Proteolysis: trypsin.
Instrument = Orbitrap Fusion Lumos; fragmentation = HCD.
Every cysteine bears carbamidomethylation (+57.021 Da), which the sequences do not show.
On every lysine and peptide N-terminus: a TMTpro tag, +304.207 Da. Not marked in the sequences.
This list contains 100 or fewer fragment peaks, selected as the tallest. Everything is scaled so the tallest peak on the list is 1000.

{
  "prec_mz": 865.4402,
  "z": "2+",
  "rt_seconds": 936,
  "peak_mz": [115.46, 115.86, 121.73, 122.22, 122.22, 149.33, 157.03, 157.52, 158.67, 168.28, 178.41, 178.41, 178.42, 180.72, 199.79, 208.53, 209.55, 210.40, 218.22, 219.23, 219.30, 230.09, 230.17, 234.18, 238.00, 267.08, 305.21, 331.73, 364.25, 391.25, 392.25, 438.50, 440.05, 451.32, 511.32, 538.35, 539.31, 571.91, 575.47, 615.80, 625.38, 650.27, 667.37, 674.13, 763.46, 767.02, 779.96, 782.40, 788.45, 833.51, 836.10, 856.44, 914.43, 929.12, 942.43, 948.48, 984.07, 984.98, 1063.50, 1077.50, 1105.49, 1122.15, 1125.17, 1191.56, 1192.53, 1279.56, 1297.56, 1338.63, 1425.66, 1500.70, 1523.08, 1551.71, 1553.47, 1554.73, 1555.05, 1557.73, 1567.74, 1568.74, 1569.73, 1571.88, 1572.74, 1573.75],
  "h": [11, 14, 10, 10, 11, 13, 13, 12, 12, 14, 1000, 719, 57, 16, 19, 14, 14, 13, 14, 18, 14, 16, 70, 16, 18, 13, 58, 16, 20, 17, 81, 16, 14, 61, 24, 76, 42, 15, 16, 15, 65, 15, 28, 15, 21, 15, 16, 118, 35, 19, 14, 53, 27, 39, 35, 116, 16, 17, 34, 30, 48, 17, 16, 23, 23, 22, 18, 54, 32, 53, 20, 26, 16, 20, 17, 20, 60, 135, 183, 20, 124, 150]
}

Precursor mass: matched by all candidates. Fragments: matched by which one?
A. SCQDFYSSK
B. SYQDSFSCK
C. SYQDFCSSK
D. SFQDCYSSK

D, peptide SFQDCYSSK.

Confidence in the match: secure
Assigned peaks:
782.40  b4
948.48  y5
392.25  b1
538.35  y2
625.38  y3
451.32  y1
305.21  intact tag
1338.63  y8
856.44  parent-H2O^2+
1105.49  b6
539.31  b2
942.43  b5
788.45  y4
1063.50  y6
1077.50  a6
667.37  b3
914.43  a5
511.32  a2
1191.56  y7
1192.53  b7
1279.56  b8
364.25  a1